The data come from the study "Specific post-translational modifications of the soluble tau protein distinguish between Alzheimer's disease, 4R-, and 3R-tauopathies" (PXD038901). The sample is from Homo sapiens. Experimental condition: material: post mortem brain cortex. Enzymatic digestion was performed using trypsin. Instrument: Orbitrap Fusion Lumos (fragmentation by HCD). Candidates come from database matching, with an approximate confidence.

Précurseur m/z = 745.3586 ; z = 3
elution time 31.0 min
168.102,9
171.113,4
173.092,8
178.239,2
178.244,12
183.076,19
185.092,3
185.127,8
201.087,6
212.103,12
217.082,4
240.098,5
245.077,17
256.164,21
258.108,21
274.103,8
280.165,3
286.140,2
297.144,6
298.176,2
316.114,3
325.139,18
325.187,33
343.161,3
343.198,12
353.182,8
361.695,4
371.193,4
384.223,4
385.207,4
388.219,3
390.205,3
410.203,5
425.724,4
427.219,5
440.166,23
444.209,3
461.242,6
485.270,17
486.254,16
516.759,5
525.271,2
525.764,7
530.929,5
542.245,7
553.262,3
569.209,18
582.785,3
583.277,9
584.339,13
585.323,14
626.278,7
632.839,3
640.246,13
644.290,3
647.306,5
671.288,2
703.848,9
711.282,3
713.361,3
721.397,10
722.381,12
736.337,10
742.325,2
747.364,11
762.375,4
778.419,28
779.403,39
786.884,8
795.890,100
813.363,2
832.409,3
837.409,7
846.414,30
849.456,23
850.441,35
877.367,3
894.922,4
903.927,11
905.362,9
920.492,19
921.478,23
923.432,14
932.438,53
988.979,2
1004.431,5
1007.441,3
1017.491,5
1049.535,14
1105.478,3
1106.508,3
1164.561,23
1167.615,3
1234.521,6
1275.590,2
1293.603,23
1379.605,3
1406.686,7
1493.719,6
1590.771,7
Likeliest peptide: EAGIGDTPSLEDEAAGHVTQAR[+10.0083] (99%)
Modified residues: a heavy SILAC label on R22; Elemental formula: C85[13C]6H146N24[15N]4O37; Calculated monoisotopic mass: 2233.0486 Da; Precursor error: +2.4 ppm; Explained intensity: 61%; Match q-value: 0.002; Measured neutral mass: 2233.054 Da
Ions assigned:
- y1-NH3, 168.102
- GI internal, 171.113
- a2, 173.092
- b2-H2O, 183.076
- PS internal, 185.092
- y1, 185.127
- b2, 201.087
- DT internal, 217.082
- b3-H2O, 240.098
- ED internal, 245.077
- y2, 256.164
- b3, 258.108
- GDT internal, 274.103
- PSL-H2O internal, 280.165
- IGD internal, 286.140
- PSL internal, 298.176
- DEA internal, 316.114
- GIGD internal, 343.161
- a4, 343.198
- b4-H2O, 353.182
- b4, 371.193
- y3, 384.223
- b5-H2O, 410.203
- PSLE internal, 427.219
- y4, 485.270
- y10-NH3 2+, 516.759
- y10 2+, 525.271
- PSLED internal, 542.245
- y11 2+, 582.785
- y5, 584.339
- b7-H2O, 626.278
- b7, 644.290
- y12 2+, 647.306
- PSLEDE internal, 671.288
- y13 2+, 703.848
- y6, 721.397
- y14 2+, 747.364
- y7, 778.419
- y15-H2O 2+, 786.884
- y15 2+, 795.890
- y16-H2O 2+, 837.409
- y16 2+, 846.414
- y8, 849.456
- y17-H2O 2+, 894.922
- y17 2+, 903.927
- y9, 920.492
- y18 2+, 932.438
- y19 2+, 988.979
- y20 2+, 1017.491
- y10, 1049.535
- y11, 1164.561
- y12-H2O, 1275.590
- y12, 1293.603
- y13, 1406.686
- y14, 1493.719
- y15, 1590.771